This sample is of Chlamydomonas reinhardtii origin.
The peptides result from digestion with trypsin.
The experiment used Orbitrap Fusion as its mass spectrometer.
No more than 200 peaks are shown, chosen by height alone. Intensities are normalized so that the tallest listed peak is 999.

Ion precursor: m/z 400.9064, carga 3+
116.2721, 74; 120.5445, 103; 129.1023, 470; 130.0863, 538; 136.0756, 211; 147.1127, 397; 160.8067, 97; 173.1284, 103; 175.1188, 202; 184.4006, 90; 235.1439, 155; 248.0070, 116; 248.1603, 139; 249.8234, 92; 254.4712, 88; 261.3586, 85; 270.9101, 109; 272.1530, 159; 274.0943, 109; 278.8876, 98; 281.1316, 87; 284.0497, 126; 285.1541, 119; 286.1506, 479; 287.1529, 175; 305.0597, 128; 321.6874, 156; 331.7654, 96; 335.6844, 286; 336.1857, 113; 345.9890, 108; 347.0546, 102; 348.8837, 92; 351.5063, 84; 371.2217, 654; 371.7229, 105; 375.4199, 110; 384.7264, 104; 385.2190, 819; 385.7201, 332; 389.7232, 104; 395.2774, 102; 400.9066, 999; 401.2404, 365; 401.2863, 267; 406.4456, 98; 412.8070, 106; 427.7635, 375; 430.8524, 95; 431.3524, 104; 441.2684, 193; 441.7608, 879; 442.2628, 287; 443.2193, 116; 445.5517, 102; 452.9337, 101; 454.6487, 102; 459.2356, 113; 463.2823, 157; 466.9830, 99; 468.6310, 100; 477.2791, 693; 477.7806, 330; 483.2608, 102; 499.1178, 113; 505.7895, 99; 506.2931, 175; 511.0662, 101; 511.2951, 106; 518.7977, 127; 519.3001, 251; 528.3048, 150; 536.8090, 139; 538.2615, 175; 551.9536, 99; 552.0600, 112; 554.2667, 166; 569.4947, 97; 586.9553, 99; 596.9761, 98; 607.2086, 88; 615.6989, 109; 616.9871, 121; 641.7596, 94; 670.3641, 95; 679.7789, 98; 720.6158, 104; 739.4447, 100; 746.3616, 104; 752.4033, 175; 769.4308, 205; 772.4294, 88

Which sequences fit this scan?
RREEVVLATK
Assignment confidence: 99%

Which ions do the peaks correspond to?
y_1-H2O at 129.10; y_1-NH3 at 130.09; y_1 at 147.11; y_2 at 248.16; b_4++ at 286.15; b_5++ at 335.68; b_5++ isotope at 336.19; b_6++ at 385.22; b_6++ isotope at 385.72; prec+++ at 400.91; prec+++ isotope at 401.24; EVVL internal at 441.27; b_7++ at 441.76; b_7++ isotope at 442.26; b_8++ at 477.28; b_8++ isotope at 477.78; b_9-H2O++ at 518.80; b_4-NH3 at 554.27; b_5 at 670.36; b_6-NH3 at 752.40; b_6 at 769.43